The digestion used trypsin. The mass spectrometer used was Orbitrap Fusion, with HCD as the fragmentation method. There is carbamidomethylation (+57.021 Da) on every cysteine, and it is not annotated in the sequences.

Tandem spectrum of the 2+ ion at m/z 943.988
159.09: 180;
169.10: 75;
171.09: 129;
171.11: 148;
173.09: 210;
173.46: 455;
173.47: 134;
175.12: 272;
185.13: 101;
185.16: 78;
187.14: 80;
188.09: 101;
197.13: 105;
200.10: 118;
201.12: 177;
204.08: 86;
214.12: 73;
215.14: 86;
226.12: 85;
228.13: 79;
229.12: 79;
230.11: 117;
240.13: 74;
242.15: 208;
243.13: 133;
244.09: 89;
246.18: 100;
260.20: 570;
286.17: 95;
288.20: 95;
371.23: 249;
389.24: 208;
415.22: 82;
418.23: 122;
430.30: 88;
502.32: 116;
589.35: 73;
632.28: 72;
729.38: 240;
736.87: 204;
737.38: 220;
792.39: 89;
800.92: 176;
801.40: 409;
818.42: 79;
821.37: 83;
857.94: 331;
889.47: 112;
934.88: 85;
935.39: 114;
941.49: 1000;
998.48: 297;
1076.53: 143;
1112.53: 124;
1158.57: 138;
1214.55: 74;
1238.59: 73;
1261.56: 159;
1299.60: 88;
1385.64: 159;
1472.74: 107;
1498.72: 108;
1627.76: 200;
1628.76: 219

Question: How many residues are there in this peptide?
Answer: The peptide is 17 residues long.

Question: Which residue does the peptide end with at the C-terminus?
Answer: Lysine, K.

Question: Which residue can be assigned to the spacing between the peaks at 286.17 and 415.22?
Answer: It works out to 129.05, which fits glutamate (E) (residue mass 129.04).

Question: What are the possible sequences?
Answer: TALEGTRPGDNWSIELK (firm)

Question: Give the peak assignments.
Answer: imm(W) 159.09, b2 173.09, AL internal 185.13, SI internal 201.12, LE-CO internal 215.14, LE internal 243.13, y2 260.20, b3 286.17, y3-H2O 371.23, y3 389.24, b4 415.22, y4 502.32, y5 589.35, b7 729.38, y13++ 736.87, y13++ 13C 737.38, y14-H2O++ 792.39, y14++ 801.40, y15++ 857.94, y7 889.47, b10 998.48, b11 1112.53, y10 1158.57, b13 1385.64, y13 1472.74, b14 1498.72, b15 1627.76, b15 13C 1628.76

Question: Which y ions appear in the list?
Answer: y2, y3, y4, y5, y7, y10, y13, y14 and y15.